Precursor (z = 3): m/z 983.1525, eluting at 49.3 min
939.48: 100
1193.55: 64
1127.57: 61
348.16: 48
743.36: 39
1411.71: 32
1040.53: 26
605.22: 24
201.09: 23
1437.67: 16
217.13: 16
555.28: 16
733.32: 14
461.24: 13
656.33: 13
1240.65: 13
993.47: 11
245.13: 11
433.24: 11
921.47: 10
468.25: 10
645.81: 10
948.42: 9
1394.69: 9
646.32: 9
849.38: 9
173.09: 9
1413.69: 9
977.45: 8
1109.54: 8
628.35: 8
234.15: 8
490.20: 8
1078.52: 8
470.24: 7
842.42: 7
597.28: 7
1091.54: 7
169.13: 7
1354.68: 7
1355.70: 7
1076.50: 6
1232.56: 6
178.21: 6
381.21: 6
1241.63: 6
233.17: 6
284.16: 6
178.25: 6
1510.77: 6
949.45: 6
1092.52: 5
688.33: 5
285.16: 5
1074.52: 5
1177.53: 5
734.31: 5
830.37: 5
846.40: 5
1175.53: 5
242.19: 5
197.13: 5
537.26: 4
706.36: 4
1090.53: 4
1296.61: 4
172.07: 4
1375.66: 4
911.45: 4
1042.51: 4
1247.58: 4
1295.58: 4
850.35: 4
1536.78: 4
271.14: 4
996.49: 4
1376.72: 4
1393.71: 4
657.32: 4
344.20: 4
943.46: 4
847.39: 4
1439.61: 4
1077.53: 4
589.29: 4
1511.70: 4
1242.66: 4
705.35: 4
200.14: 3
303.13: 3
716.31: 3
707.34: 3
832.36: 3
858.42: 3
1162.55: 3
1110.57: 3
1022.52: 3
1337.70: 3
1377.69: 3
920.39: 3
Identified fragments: 169.13 -> internal PV-CO | 172.07 -> internal GN | 173.09 -> a2 | 197.13 -> internal PV | 201.09 -> b2 | 217.13 -> internal PF-CO | 234.15 -> y2 | 242.19 -> internal IK | 245.13 -> internal PF | 271.14 -> internal VGN | 284.16 -> internal PVS | 285.16 -> internal GNL | 348.16 -> b3 | 381.21 -> y3 | 433.24 -> a4 | 461.24 -> b4 | 468.25 -> y4 | 470.24 -> y9++ | 555.28 -> y5 | 597.28 -> b10++ | 605.22 -> internal PYNDD | 628.35 -> internal PFVGNL | 645.81 -> b11++ | 656.33 -> y6 | 706.36 -> y14++ | 743.36 -> y7 | 842.42 -> y8 | 921.47 -> y9-H2O | 939.48 -> y9 | 996.49 -> b18-NH3++ | 1022.52 -> y10-H2O | 1040.53 -> y10 | 1078.52 -> b9 | 1109.54 -> y11-H2O | 1127.57 -> y11 | 1175.53 -> b10-H2O | 1193.55 -> b10 | 1240.65 -> y12 | 1354.68 -> y13 | 1393.71 -> y14-H2O | 1394.69 -> y14-NH3 | 1411.71 -> y14 | 1437.67 -> b12 | 1510.77 -> y15
Likeliest peptide: AEFIKPYNDDPFVGNLSTPVSTSSFSK, probability 99%
PTMs: none
Calculated monoisotopic mass: 2946.4287 Da
Explained intensity: 71%
Bond coverage: 20 of 26
Protein: Photosystem I reaction center subunit XI (psaL, M9PQN2)
Position in protein: 2-28

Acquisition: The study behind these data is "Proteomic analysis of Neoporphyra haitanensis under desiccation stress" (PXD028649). organism=Pyropia haitanensis. Sample details: material: thalli; treatment: hydrated (control). Protease for the digest: trypsin. The peptide ions were fragmented by HCD; the mass spectrometer was Orbitrap Fusion Lumos.